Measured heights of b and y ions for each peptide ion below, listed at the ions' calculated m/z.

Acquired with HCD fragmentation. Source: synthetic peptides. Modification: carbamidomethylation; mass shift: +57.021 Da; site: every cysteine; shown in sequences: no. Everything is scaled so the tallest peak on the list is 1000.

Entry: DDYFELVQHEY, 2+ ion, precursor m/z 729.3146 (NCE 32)
(182.08, 240) "y1"
(231.06, 460) "b2"
(394.12, 780) "b3"
(448.18, 1000) "y3"
(532.76, 20) "y8²⁺"
(541.19, 170) "b4"
(574.26, 300) "b9²⁺"
(576.24, 350) "y4"
(670.24, 160) "b5"
(675.31, 370) "y5"
(783.32, 60) "b6"
(788.39, 340) "y6"
(882.39, 20) "b7"
(917.44, 380) "y7"
(1064.50, 260) "y8"
(1227.57, 40) "y9"

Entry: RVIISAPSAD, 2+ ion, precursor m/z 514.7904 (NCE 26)
(134.04, 60) "y1"
(205.08, 160) "y2"
(292.11, 20) "y3"
(320.71, 30) "b6²⁺"
(369.24, 40) "b7²⁺"
(389.17, 480) "y4"
(412.75, 30) "b8²⁺"
(448.27, 10) "b9²⁺"
(460.20, 40) "y5"
(482.34, 120) "b4"
(547.24, 10) "y6"
(569.38, 100) "b5"
(640.41, 1000) "b6"
(824.50, 290) "b8"
(895.54, 60) "b9"

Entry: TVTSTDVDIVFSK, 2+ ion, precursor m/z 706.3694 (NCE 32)
(147.11, 180) "y1"
(201.12, 880) "b2"
(234.14, 260) "y2"
(302.17, 200) "b3"
(381.21, 400) "y3"
(480.28, 370) "y4"
(593.37, 200) "y5"
(708.39, 260) "y6"
(807.46, 220) "y7"
(922.49, 320) "y8"
(932.46, 50) "b9"
(1023.54, 230) "y9"
(1110.57, 300) "y10"
(1211.62, 1000) "y11"

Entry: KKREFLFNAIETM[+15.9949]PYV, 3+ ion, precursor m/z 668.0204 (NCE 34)
(118.09, 121) "y1"
(129.10, 362) "b2²⁺"
(281.15, 362) "y2"
(378.20, 672) "y3"
(401.75, 52) "b6²⁺"
(413.30, 17) "b3"
(475.28, 86) "b7²⁺"
(532.31, 190) "b8²⁺"
(567.82, 1000) "b9²⁺"
(624.37, 759) "b10²⁺"
(688.89, 500) "b11²⁺"
(739.41, 466) "b12²⁺"
(802.49, 69) "b6"
(812.93, 466) "b13²⁺"
(949.56, 52) "b7"
(1063.60, 52) "b8"
(1134.64, 69) "b9"
(1247.73, 52) "b10"

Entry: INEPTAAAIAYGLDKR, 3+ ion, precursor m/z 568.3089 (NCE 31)
(175.12, 80) "y1"
(228.13, 580) "b2"
(294.68, 20) "y5²⁺"
(303.21, 410) "y2"
(357.18, 200) "b3"
(376.21, 60) "y6²⁺"
(411.73, 60) "y7²⁺"
(418.24, 40) "y3"
(468.27, 40) "y8²⁺"
(503.79, 70) "y9²⁺"
(531.32, 30) "y4"
(539.31, 130) "y10²⁺"
(574.82, 130) "y11²⁺"
(588.35, 240) "y5"
(625.35, 200) "y12²⁺"
(673.88, 1000) "y13²⁺"
(697.35, 20) "b7"
(738.40, 160) "y14²⁺"
(751.41, 290) "y6"
(768.39, 50) "b8"
(795.42, 150) "y15²⁺"
(822.45, 430) "y7"
(935.53, 210) "y8"
(1006.57, 180) "y9"
(1077.61, 110) "y10"
(1148.64, 70) "y11"
(1249.69, 40) "y12"
(1346.74, 30) "y13"

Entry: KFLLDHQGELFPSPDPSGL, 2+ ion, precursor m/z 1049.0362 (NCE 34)
(132.10, 30) "y1"
(189.12, 30) "y2"
(276.16, 110) "y3"
(373.21, 1000) "y4"
(389.25, 20) "b3"
(488.24, 70) "y5"
(502.34, 30) "b4"
(534.78, 50) "b9²⁺"
(585.29, 440) "y6"
(591.32, 50) "b10²⁺"
(617.37, 40) "b5"
(664.85, 50) "b11²⁺"
(672.32, 100) "y7"
(754.42, 90) "b6"
(756.90, 20) "b13²⁺"
(769.37, 270) "y8"
(862.94, 10) "b15²⁺"
(882.48, 90) "b7"
(916.44, 70) "y9"
(939.50, 20) "b8"
(1068.55, 110) "b9"
(1181.63, 130) "b10"
(1328.70, 170) "b11"
(1512.78, 20) "b13"

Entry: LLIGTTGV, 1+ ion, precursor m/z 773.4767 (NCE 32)
(118.09, 30) "y1"
(175.11, 140) "y2"
(227.18, 1000) "b2"
(276.16, 470) "y3"
(340.26, 90) "b3"
(377.20, 150) "y4"
(397.28, 130) "b4"
(434.22, 170) "y5"
(498.33, 90) "b5"
(547.31, 440) "y6"
(599.38, 40) "b6"
(660.39, 30) "y7"

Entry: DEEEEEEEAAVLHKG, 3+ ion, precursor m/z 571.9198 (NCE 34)
(204.13, 580) "y2"
(245.08, 1000) "b2"
(312.70, 90) "y6²⁺"
(341.19, 720) "y3"
(374.12, 190) "b3"
(454.28, 540) "y4"
(477.26, 170) "y9²⁺"
(503.16, 80) "b4"
(541.78, 80) "y10²⁺"
(606.30, 170) "y11²⁺"
(624.38, 540) "y6"
(670.82, 120) "y12²⁺"
(695.42, 450) "y7"
(735.34, 120) "y13²⁺"
(824.46, 290) "y8"
(953.51, 200) "y9"
(1082.55, 70) "y10"
(1211.59, 80) "y11"

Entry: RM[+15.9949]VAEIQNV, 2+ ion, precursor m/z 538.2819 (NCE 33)
(118.09, 90) "y1"
(232.13, 240) "y2"
(302.15, 50) "b5²⁺"
(358.69, 30) "b6²⁺"
(360.19, 30) "y3"
(403.21, 70) "b3"
(474.25, 160) "b4"
(603.29, 1000) "b5"
(716.38, 530) "b6"
(844.43, 390) "b7"
(958.48, 40) "b8"

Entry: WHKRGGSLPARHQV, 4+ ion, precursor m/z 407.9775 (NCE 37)
(118.09, 290) "y1"
(246.14, 80) "y2"
(308.17, 150) "b8³⁺"
(324.15, 420) "b2"
(354.20, 470) "y6²⁺"
(383.20, 190) "y3"
(405.21, 140) "b7²⁺"
(416.24, 80) "b11³⁺"
(461.75, 100) "b8²⁺"
(461.92, 100) "b12³⁺"
(481.61, 120) "y13³⁺"
(511.28, 120) "y10²⁺"
(539.30, 180) "y4"
(589.33, 70) "y11²⁺"
(608.34, 490) "b4"
(610.34, 470) "y5"
(623.85, 170) "b11²⁺"
(653.38, 160) "y12²⁺"
(692.38, 50) "b12²⁺"
(707.39, 1000) "y6"
(922.50, 80) "b8"

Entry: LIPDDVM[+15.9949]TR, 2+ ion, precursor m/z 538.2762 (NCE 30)
(227.18, 70) "b2"
(423.20, 30) "y3"
(425.19, 1000) "y7²⁺"
(522.27, 40) "y4"
(637.30, 130) "y5"
(752.32, 170) "y6"
(849.38, 390) "y7"

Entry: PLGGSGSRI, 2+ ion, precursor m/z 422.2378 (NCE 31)
(132.10, 20) "y1"
(211.14, 100) "b2"
(268.17, 20) "b3"
(432.26, 20) "y4"
(519.29, 30) "y5"
(576.31, 70) "y6"
(633.33, 1000) "y7"
(746.42, 430) "y8"

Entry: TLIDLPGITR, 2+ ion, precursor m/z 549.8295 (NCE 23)
(215.14, 710) "b2"
(272.17, 20) "y5²⁺"
(276.17, 20) "y2"
(328.22, 130) "b3"
(328.71, 30) "y6²⁺"
(442.76, 180) "y8²⁺"
(443.25, 240) "b4"
(446.27, 30) "y4"
(499.31, 30) "y9²⁺"
(543.32, 780) "y5"
(556.33, 140) "b5"
(653.39, 10) "b6"
(656.41, 170) "y6"
(771.44, 720) "y7"
(884.52, 1000) "y8"
(997.60, 30) "y9"

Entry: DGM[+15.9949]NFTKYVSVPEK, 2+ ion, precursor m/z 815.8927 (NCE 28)
(147.11, 100) "y1"
(276.16, 40) "y2"
(320.09, 40) "b3"
(373.21, 1000) "y3"
(434.13, 30) "b4"
(472.28, 50) "y4"
(559.31, 100) "y5"
(581.20, 50) "b5"
(656.35, 30) "y11²⁺"
(658.38, 40) "y6"
(682.25, 30) "b6"
(729.87, 20) "y12²⁺"
(758.38, 100) "y13²⁺"
(810.35, 10) "b7"
(821.44, 60) "y7"
(949.54, 30) "y8"
(973.41, 30) "b8"
(1050.58, 60) "y9"
(1072.48, 40) "b9"
(1159.51, 30) "b10"
(1197.65, 20) "y10"
(1258.58, 70) "b11"
(1311.69, 10) "y11"